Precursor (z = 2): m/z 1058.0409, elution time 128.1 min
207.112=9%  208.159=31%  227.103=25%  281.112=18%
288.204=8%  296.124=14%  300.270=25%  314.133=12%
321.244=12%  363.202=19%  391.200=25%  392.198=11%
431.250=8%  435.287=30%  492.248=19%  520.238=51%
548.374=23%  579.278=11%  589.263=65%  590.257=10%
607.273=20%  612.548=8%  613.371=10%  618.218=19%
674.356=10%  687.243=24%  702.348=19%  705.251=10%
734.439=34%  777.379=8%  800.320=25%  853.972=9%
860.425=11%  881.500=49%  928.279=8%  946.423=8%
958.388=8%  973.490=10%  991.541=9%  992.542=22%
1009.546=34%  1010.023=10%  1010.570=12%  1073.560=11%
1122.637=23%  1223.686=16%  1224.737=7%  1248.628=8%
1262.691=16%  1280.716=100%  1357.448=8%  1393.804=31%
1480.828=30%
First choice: QLS[+79.9663]PESLGTLQFGELNLGK[+4.0251]
Probability correct: 0.99
Modified residues: phosphorylation on S3 and a SILAC label on K19; Formula: C90H144[2H]4N23O33P; Precursor mass error: +3.5 ppm; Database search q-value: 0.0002; Precursor neutral mass: 2114.067 Da
Peak assignments:
* 208.159 = y(2)
* 227.103 = int(PE)
* 296.124 = int(PES-H2O)
* 314.133 = int(PES)
* 321.244 = y(3)
* 435.287 = y(4)
* 548.374 = y(5)
* 618.218 = b(5)-NH3
* 705.251 = b(6)-NH3
* 734.439 = y(7)
* 853.972 = y(16)²⁺
* 881.500 = y(8)
* 991.541 = y(9)-H2O
* 992.542 = y(9)-NH3
* 1009.546 = y(9)
* 1122.637 = y(10)
* 1223.686 = y(11)
* 1262.691 = y(12)-H2O
* 1280.716 = y(12)
* 1393.804 = y(13)
* 1480.828 = y(14)

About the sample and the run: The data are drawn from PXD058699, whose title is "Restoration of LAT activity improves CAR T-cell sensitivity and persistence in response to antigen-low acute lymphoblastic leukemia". Sample: Homo sapiens. Sample details: strain: Jurkat (CD22BBz CAR clone) co-incubated with NALM6; material: cells; time: 15 min co-incubation; extract: phosphopeptides (TiO2 and Fe-NTA enrichment); fraction: high pH fraction 5. The proteins underwent trypsin digestion. Setup: Q Exactive HF-X, HCD.